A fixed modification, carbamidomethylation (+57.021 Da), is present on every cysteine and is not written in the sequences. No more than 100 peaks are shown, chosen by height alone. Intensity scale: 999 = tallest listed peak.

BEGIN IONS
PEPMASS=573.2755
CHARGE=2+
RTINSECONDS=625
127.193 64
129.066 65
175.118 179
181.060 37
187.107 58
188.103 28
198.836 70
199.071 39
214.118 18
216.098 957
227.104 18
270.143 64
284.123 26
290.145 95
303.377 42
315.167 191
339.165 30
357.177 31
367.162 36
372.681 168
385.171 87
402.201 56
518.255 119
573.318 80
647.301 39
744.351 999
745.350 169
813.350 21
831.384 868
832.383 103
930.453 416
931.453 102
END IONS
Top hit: TNVSPEVEDR [high, 99%]
Modified residues: none
Elemental formula: C46H76N14O20
Bonds covered: 7 of 9
Observed mass: 1144.536 Da
Order not shown by the fragments: T1-N2, V7-E8
Assignments:
175.118	y1
290.145	y2
518.255	y4
647.301	y5
744.351	y6
372.681	y6++
831.384	y7
930.453	y8
216.098	b2
315.167	b3
402.201	b4
199.071	b2-NH3
385.171	b4-NH3
188.103	a2
187.107	VS internal
214.118	NV internal
227.104	PE internal
745.350	y6 isotope
832.383	y7 isotope
931.453	y8 isotope

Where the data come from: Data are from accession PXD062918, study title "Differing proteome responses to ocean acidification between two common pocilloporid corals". Derived from Stylophora pistillata. Sample conditions: material: whole body tissue; treatment: seawater pCO2 ~480 ppm (control); time: 62 days; medium: seawater at 28 C; method: Q Exactive HF, label-free. Protease for the digest: trypsin. Fragmentation by HCD.